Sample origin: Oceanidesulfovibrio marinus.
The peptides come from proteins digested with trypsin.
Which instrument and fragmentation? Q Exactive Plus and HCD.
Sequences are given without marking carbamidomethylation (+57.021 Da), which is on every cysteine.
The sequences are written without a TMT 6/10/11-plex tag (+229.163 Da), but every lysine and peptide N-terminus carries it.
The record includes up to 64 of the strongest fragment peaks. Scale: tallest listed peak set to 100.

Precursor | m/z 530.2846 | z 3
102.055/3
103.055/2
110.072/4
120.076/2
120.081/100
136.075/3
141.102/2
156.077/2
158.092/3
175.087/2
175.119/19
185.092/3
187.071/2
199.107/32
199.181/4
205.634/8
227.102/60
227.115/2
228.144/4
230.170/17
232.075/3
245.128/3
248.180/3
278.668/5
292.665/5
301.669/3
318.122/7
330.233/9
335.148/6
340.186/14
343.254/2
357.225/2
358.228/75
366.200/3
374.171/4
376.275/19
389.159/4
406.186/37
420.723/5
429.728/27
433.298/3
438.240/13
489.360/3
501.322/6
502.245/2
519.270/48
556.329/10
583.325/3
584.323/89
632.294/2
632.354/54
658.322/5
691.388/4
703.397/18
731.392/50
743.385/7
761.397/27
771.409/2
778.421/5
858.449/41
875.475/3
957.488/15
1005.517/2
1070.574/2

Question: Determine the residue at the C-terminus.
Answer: Residue: arginine (R).

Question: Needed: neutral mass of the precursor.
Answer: Applying (m/z − 1.00728) × 3 yields 1587.832 Da.

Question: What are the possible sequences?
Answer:
1. QPEFPELLACR | 0.99

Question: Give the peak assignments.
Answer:
* 102.055 = imm. E
* 120.081 = imm. F
* 158.092 = y1-NH3
* 175.119 = y1
* 199.107 = internal PE-CO
* 227.102 = internal PE
* 230.170 = intact tag
* 232.075 = internal AC
* 245.128 = internal FP
* 318.122 = y2-NH3
* 330.233 = a1
* 335.148 = y2
* 340.186 = internal PEL
* 358.228 = b1
* 374.171 = internal PEF
* 389.159 = y3-NH3
* 406.186 = y3
* 420.723 = y7-H2O²⁺
* 429.728 = y7²⁺
* 502.245 = y4-NH3
* 519.270 = y4
* 556.329 = a3
* 584.323 = b3
* 632.354 = y5
* 703.397 = a4
* 731.392 = b4
* 743.385 = y6-H2O
* 761.397 = y6
* 858.449 = y7
* 957.488 = b6
* 1005.517 = y8
* 1070.574 = b7

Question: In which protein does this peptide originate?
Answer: Cysteine hydrolase (E8L03_18385, A0ABX6NL61), residues 103 to 113 (other genes whose proteins hold it: 1).